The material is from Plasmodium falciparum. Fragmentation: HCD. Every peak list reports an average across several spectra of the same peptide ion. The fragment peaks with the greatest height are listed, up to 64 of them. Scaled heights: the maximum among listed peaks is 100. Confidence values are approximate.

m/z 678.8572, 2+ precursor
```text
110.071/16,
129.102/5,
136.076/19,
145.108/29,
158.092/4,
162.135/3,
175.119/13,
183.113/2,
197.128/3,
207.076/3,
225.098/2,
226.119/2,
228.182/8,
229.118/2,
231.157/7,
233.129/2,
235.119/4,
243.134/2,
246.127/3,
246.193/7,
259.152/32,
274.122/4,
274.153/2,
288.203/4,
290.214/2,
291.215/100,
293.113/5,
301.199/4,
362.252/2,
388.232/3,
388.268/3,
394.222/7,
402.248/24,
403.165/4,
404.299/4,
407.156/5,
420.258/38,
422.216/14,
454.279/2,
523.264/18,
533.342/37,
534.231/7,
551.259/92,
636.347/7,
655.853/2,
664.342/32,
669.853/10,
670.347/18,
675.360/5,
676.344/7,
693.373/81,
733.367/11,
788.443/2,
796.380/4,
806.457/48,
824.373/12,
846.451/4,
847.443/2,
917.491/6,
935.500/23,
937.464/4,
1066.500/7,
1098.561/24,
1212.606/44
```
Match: [+144.1021]-NYEIC[+57.0215]LEK[+144.1021]
Assignment confidence: 99%
Not ruled out: none in contention
Monoisotopic mass: 1355.6999 Da; Intensity explained: 81%; Bond coverage: 7 of 7; Residues whose order the peaks leave open: none
Annotation: {"136.076": "imm Y", "145.108": "tag ion", "231.157": "a1", "243.134": "int. EI", "246.127": "int. IC[+57.0215]-CO", "259.152": "b1", "274.122": "int. IC[+57.0215]", "291.215": "y1", "293.113": "int. YE", "394.222": "a2", "402.248": "y2-H2O", "403.165": "int. EIC[+57.0215]", "420.258": "y2", "422.216": "b2", "523.264": "a3", "533.342": "y3", "534.231": "b3-NH3", "551.259": "b3", "636.347": "a4", "664.342": "b4", "669.853": "precursor-H2O^2+", "670.347": "precursor-NH3^2+", "675.360": "y4-H2O", "676.344": "y4-NH3", "693.373": "y4", "788.443": "y5-H2O", "796.380": "a5", "806.457": "y5", "824.373": "b5", "917.491": "y6-H2O", "935.500": "y6", "937.464": "b6", "1066.500": "b7", "1098.561": "y7"}